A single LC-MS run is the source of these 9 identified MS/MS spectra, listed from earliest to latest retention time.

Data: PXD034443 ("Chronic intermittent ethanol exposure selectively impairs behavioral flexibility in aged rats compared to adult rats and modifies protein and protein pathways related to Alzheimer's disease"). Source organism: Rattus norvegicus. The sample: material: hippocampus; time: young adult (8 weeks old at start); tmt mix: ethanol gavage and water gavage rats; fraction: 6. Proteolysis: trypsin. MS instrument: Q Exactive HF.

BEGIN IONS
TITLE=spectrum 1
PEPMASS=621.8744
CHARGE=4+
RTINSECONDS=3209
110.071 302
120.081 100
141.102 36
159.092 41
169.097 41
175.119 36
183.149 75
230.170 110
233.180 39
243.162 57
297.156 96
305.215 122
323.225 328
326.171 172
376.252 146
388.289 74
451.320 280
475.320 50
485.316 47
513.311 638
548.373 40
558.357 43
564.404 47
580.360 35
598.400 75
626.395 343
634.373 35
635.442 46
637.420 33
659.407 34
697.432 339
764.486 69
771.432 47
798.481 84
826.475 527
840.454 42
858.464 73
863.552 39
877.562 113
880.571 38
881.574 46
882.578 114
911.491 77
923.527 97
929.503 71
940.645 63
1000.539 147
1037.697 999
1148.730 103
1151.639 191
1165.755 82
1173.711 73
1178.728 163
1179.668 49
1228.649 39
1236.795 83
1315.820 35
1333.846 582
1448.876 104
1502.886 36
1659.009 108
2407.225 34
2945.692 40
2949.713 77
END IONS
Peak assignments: 451.320 = y1; 940.645 = y3; 1037.697 = y4; 1165.755 = y5; 1236.795 = y6; 1333.846 = y7; 1448.876 = y8; 1659.009 = y10; 376.252 = b1; 513.311 = b2; 626.395 = b3; 697.432 = b4; 826.475 = b5; 923.527 = b6; 1151.639 = b8; 1148.730 = y5-NH3; 485.316 = a2; 598.400 = a3; 798.481 = a5; 141.102 = PA-CO internal; 169.097 = PA internal; 297.156 = PAQ internal; 326.171 = PLD internal; 110.071 = imm. H; 305.215 = intact tag
Best candidate: [TMTpro]-AHLAEPLDPAQPGK[TMTpro]K[TMTpro], 99%
Explained intensity: 68% | Backbone bonds with an ion: 13 of 14 | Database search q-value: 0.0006 | Protein match: Cytoplasmic aconitate hydratase (Aco1, Q63270) | Position in protein: 6-20

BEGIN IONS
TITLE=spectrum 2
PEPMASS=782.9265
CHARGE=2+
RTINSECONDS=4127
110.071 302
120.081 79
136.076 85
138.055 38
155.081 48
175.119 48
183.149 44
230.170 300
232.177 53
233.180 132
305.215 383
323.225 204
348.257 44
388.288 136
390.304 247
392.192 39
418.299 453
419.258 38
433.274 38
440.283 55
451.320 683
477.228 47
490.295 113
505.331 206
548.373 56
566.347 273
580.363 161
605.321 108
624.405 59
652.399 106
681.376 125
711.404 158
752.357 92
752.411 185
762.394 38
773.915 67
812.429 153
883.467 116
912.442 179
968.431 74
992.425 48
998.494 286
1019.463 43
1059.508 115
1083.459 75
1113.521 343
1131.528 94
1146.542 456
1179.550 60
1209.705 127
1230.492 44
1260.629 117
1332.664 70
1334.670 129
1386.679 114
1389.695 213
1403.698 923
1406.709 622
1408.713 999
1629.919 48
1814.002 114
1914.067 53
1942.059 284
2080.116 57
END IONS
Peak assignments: 451.320 = y1; 566.347 = y2; 681.376 = y3; 752.411 = y4; 912.442 = y5; 1059.508 = y6; 1146.542 = y7; 418.299 = b1; 505.331 = b2; 652.399 = b3; 812.429 = b4; 883.467 = b5; 998.494 = b6; 1113.521 = b7; 390.304 = a1; 624.405 = a3; 120.081 = imm. F; 305.215 = intact tag
Best candidate: [TMTpro]-ISFC[Carbamidomethyl]ADDK[TMTpro] as its M+1 isotope, 90%
Explained intensity: 40% | Backbone bonds with an ion: 7 of 7 | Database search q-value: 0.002 | Protein match: PTB domain-containing engulfment adapter protein 1 (Gulp1, Q5PQS4) | Position in protein: 98-105

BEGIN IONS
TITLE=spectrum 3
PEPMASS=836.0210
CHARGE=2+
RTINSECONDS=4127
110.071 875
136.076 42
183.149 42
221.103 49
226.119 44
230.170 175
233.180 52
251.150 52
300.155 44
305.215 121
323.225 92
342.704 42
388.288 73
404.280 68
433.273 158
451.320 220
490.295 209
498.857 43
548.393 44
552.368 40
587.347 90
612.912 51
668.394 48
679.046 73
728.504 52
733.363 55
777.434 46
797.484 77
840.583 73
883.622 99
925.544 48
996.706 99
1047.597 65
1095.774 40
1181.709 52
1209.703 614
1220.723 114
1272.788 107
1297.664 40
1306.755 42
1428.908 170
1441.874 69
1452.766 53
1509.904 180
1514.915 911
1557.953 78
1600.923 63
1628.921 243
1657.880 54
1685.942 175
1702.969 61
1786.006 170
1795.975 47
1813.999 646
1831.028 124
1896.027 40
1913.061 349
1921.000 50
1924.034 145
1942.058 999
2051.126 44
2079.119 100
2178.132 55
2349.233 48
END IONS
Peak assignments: 451.320 = y1; 883.622 = y2; 996.706 = y3; 1095.774 = y4; 548.393 = y4++; 612.912 = y5++; 1428.908 = y7; 1557.953 = y8; 300.155 = b3; 1220.723 = b8; 305.215 = intact tag
Best candidate: IEGFEVLK[TMTpro]K[TMTpro], 90%
Explained intensity: 12% | Backbone bonds with an ion: 8 of 8 | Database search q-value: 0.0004

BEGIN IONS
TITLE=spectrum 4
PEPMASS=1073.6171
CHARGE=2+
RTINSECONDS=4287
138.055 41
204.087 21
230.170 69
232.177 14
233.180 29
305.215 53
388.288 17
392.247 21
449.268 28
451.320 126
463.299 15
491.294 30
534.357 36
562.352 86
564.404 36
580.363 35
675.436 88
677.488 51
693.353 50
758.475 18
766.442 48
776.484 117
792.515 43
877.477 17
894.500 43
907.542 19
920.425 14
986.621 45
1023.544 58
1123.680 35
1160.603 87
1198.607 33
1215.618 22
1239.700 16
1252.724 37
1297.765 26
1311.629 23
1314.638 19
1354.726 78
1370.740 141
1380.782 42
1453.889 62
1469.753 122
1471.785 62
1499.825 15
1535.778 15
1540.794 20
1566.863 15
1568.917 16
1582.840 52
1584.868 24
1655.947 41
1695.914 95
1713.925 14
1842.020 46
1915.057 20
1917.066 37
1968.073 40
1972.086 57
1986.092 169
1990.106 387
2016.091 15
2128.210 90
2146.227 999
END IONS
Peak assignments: 451.320 = y1; 580.363 = y2; 766.442 = y3; 894.500 = y4; 1023.544 = y5; 1160.603 = y6; 1370.740 = y8; 1471.785 = y9; 1584.868 = y10; 392.247 = b1; 449.268 = b2; 562.352 = b3; 675.436 = b4; 776.484 = b5; 986.621 = b7; 1123.680 = b8; 1252.724 = b9; 1380.782 = b10; 1566.863 = b11; 1695.914 = b12; 877.477 = y4-NH3; 758.475 = b5-H2O; 534.357 = a3; 2146.227 = parent; 305.215 = intact tag
Best candidate: [TMTpro]-SGIITPIHEQWEK[TMTpro], 90%
Explained intensity: 56% | Backbone bonds with an ion: 11 of 12 | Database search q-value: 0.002

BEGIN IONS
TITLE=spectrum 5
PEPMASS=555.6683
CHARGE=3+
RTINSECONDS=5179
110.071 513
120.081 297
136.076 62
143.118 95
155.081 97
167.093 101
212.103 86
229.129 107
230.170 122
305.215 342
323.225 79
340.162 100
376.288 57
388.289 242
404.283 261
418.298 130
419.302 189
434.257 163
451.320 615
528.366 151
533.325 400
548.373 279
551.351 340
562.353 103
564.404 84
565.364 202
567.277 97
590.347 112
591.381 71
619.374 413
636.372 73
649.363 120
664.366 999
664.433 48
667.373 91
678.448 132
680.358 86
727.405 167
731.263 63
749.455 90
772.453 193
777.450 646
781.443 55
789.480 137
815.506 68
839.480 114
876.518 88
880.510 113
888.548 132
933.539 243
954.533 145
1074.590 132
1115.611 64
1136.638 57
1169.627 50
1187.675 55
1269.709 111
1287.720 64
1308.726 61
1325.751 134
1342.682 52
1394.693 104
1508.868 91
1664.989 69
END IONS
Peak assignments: 451.320 = y1; 562.353 = y2; 619.374 = y3; 789.480 = y5; 888.548 = y6; 434.257 = b1; 533.325 = b2; 664.366 = b3; 777.450 = b4; 876.518 = b5; 933.539 = b6; 772.453 = y5-NH3; 636.372 = a3; 749.455 = a4; 1664.989 = parent; 305.215 = intact tag
Best candidate: [TMTpro]-EVMIVGIGE[Dehydrated]K[TMTpro], 90%
Explained intensity: 44% | Backbone bonds with an ion: 9 of 9 | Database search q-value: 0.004

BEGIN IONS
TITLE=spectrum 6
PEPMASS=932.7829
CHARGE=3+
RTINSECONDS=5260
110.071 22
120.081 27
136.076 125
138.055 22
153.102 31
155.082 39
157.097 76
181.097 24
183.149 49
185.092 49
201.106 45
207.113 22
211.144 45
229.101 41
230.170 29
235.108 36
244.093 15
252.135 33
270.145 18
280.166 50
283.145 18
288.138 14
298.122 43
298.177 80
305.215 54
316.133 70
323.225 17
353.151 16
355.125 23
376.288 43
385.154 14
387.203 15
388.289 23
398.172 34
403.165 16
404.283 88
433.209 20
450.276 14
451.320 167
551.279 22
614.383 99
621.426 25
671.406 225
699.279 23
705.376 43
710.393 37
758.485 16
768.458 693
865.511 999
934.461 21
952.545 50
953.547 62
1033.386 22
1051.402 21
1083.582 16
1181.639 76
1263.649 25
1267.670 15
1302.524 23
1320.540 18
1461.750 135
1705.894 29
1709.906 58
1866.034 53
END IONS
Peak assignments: 451.320 = y1; 614.383 = y2; 671.406 = y3; 768.458 = y4; 865.511 = y5; 952.545 = y6; 1083.582 = y7; 1267.670 = y9; 235.108 = b2; 398.172 = b3; 699.279 = b6-NH3; 207.113 = a2; 155.082 = PG internal; 157.097 = SP-CO internal; 183.149 = PL-CO internal; 185.092 = SP internal; 201.106 = PM-CO internal; 211.144 = PL internal; 229.101 = PM internal; 252.135 = PPG internal; 270.145 = PTA internal; 280.166 = PLS-H2O internal; 298.122 = SPM-H2O internal; 298.177 = PLS internal; 316.133 = SPM internal; 403.165 = SPMS internal; 120.081 = imm. F; 136.076 = imm. Y; 305.215 = intact tag
Best candidate: YAYFNGC[Carbamidomethyl]SSPTAPLSPMSPPGYK[TMTpro], 90%
Explained intensity: 74% | Backbone bonds with an ion: 10 of 22 | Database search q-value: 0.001 | Protein match: Gap junction alpha-1 protein (Gja1, P08050) | Position in protein: 265-287

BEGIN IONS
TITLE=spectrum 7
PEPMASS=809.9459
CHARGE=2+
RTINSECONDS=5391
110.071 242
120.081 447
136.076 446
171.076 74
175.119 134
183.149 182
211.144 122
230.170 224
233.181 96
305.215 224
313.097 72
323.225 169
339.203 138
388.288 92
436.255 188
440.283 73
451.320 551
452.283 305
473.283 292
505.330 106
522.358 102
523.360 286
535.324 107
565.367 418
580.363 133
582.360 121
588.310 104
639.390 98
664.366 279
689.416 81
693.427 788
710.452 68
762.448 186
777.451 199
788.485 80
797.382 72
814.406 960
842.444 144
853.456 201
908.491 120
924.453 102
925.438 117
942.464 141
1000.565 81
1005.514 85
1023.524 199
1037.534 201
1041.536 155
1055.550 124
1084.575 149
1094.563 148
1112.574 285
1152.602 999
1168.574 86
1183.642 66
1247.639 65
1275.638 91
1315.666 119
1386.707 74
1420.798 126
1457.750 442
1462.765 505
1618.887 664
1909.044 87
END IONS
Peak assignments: 451.320 = y1; 582.360 = y2; 842.444 = y4; 1084.575 = y6; 1183.642 = y7; 436.255 = b1; 535.324 = b2; 664.366 = b3; 777.451 = b4; 908.491 = b5; 1037.534 = b6; 1168.574 = b7; 1618.887 = parent; 305.215 = intact tag
Best candidate: [TMTpro]-MVEIMEMK[TMTpro], 99%
Explained intensity: 22% | Backbone bonds with an ion: 7 of 7 | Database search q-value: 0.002 | Protein match: T-complex protein 1 subunit zeta (Cct6a, F7ELS2) | Position in protein: 190-197

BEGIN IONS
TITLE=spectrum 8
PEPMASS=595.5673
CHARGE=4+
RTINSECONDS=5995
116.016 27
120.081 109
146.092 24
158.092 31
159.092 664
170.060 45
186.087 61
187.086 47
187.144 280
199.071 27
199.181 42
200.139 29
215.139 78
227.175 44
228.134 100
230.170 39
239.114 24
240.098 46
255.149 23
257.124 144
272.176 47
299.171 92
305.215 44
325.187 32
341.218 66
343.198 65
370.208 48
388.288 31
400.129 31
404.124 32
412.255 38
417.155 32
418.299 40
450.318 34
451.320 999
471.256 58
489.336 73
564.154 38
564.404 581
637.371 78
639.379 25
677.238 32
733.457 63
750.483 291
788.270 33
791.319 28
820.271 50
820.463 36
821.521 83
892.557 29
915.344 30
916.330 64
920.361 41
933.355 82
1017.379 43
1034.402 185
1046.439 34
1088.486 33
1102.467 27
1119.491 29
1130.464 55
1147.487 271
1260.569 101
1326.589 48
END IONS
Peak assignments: 451.320 = y1; 564.404 = y2; 750.483 = y3; 821.521 = y4; 892.557 = y5; 215.139 = b2; 343.198 = b3; 471.256 = b4; 791.319 = b6; 920.361 = b7; 1034.402 = b8; 1147.487 = b9; 1260.569 = b10; 733.457 = y3-NH3; 325.187 = b3-H2O; 1017.379 = b8-NH3; 1130.464 = b9-NH3; 187.144 = a2; 1119.491 = a9; 158.092 = NA-CO internal; 186.087 = NA internal; 199.181 = IL-CO internal; 200.139 = NI-CO internal; 227.175 = IL internal; 228.134 = NI internal; 257.124 = QQ internal; 299.171 = LNA internal; 341.218 = NIL internal; 370.208 = IQQ internal; 404.124 = C[Carbamidomethyl]EN internal; 412.255 = LLNA internal; 417.155 = QQC[Carbamidomethyl] internal; 564.154 = C[Carbamidomethyl]C[Carbamidomethyl]EN internal; 159.092 = imm. W; 305.215 = intact tag
Best candidate: TIQQC[Carbamidomethyl]C[Carbamidomethyl]ENILLNAAWLK[TMTpro], 99%
Explained intensity: 80% | Backbone bonds with an ion: 13 of 16 | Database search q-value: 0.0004 | Protein match: Aminopeptidase (Npepps, F1M9V7) | Position in protein: 884-900

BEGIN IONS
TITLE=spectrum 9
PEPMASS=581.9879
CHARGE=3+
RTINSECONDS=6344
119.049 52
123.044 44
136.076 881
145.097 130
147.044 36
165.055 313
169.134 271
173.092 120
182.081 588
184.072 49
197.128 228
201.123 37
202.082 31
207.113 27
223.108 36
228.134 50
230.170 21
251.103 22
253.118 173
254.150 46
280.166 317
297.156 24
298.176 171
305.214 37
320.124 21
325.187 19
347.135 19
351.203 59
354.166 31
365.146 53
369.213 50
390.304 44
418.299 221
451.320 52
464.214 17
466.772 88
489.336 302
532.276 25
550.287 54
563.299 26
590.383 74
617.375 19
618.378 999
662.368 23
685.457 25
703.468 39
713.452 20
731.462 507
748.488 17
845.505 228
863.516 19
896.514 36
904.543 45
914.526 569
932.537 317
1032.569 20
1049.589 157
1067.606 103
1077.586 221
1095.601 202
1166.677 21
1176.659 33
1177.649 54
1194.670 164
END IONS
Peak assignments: 182.081 = y1; 253.118 = y2; 354.166 = y3; 550.287 = y5; 418.299 = b1; 489.336 = b2; 618.378 = b3; 731.462 = b4; 845.505 = b5; 932.537 = b6; 1095.601 = b7; 1194.670 = b8; 532.276 = y5-H2O; 713.452 = b4-H2O; 914.526 = b6-H2O; 1077.586 = b7-H2O; 1176.659 = b8-H2O; 1177.649 = b8-NH3; 390.304 = a1; 590.383 = a3; 703.468 = a4; 904.543 = a6; 1067.606 = a7; 1166.677 = a8; 145.097 = TA-CO internal; 169.134 = VP-CO internal; 173.092 = TA internal; 184.072 = NS-H2O internal; 197.128 = VP internal; 201.123 = VT internal; 202.082 = NS internal; 223.108 = SY-CO internal; 228.134 = LN internal; 251.103 = SY internal; 280.166 = PVT-H2O internal; 298.176 = PVT internal; 347.135 = NSY-H2O internal; 365.146 = NSY internal; 369.213 = PVTA internal; 464.214 = NSYV internal; 136.076 = imm. Y; 305.214 = intact tag
Best candidate: [TMTpro]-LAELNSYVPVTAY, 99%
Explained intensity: 87% | Backbone bonds with an ion: 11 of 12 | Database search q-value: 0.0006 | Protein match: Ubiquitin-like modifier-activating enzyme 1 (Uba1, Q5U300) | Position in protein: 135-147